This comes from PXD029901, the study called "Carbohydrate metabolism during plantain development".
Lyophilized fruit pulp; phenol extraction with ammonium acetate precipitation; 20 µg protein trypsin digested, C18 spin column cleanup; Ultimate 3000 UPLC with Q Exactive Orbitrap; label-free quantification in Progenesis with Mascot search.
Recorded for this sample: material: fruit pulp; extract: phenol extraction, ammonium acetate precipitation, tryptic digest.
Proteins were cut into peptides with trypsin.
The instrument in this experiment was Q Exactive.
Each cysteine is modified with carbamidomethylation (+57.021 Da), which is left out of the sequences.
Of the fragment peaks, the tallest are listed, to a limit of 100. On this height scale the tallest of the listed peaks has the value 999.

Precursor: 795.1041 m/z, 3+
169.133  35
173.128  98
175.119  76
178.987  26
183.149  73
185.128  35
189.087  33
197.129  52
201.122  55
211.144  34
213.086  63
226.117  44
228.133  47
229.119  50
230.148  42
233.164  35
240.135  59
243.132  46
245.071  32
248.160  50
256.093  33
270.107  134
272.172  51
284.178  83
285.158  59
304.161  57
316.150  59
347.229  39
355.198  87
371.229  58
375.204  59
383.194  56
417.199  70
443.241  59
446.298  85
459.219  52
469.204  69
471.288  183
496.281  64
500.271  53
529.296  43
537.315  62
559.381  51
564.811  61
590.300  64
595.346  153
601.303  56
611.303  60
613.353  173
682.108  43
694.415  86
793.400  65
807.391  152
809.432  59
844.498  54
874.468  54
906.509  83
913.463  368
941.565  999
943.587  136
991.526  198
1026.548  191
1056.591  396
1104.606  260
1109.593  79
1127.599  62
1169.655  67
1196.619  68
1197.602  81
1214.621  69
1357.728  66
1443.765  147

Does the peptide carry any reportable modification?
The answer is no.

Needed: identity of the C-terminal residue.
It is lysine (K).

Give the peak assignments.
{"int(SL-28)": 173.128, "int(TS)": 189.087, "int(SL)": 201.122, "int(DP)": 213.086, "int(LD)": 229.119, "y(2)-18": 230.148, "int(LE)": 243.132, "y(2)": 248.160, "int(DPG)": 270.107, "int(LGN)": 285.158, "int(SLD)": 316.150, "y(3)": 347.229, "b(3)": 371.229, "int(LDPG)": 383.194, "int(TSLD)": 417.199, "y(4)": 446.298, "y(9)(2+)": 471.288, "b(4)": 500.271, "y(5)": 559.381, "b(5)-18": 595.346, "b(5)": 613.353, "b(8)": 913.463, "y(9)": 941.565, "b(9)": 1026.548, "y(10)": 1056.591, "b(10)-18": 1109.593, "b(10)": 1127.599, "b(11)-18": 1196.619, "b(11)-17": 1197.602, "b(11)": 1214.621}

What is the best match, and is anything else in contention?
KLEELGNELTSLDPGDLIVVTK
How sure: very strong